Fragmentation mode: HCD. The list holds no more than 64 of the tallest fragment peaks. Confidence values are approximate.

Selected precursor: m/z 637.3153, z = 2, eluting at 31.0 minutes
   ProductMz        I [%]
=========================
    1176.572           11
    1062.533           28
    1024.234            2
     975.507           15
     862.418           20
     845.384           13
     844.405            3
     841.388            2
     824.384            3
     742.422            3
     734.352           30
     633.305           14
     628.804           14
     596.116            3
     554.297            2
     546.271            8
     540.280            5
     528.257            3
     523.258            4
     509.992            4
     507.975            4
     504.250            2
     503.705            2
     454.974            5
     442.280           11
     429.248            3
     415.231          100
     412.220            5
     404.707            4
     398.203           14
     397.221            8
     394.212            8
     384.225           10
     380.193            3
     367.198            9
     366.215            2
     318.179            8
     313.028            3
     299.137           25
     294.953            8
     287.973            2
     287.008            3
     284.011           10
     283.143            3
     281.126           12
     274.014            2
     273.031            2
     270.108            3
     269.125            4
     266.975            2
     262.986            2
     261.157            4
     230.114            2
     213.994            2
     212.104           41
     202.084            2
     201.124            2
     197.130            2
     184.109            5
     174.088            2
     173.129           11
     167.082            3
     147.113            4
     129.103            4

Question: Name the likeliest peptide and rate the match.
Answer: PNSLQTSMPGNK
Probability correct: 0.99

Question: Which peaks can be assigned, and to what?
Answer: y1 at 147.113, y2 at 261.157, y3 at 318.179, y4 at 415.231, y5 at 546.271, y6 at 633.305, y7 at 734.352, y8 at 862.418, y10 at 1062.533, y11 at 1176.572, b2 at 212.104, b3 at 299.137, b4 at 412.220, b5 at 540.280, y1-H2O at 129.103, y4-H2O at 397.221, y4-NH3 at 398.203, y8-H2O at 844.405, y8-NH3 at 845.384, b3-H2O at 281.126, b4-H2O at 394.212, b5-NH3 at 523.258, b8-H2O at 841.388, a2 at 184.109, a4 at 384.225, precursor-NH3++ at 628.804, internal-SL-CO at 173.129, internal-NS-CO at 174.088, internal-SL at 201.124, internal-NS at 202.084, internal-QT at 230.114, internal-PGN at 269.125

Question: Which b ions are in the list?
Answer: b2, b3, b4 and b5.

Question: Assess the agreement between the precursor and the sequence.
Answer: Compared with the calculated m/z (637.3139), the error amounts to +2.2 ppm.

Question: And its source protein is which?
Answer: Ameloblastin (AMBN, Q9NP70), residues 420 to 431.

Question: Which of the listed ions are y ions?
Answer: y1, y2, y3, y4, y5, y6, y7, y8, y10 and y11.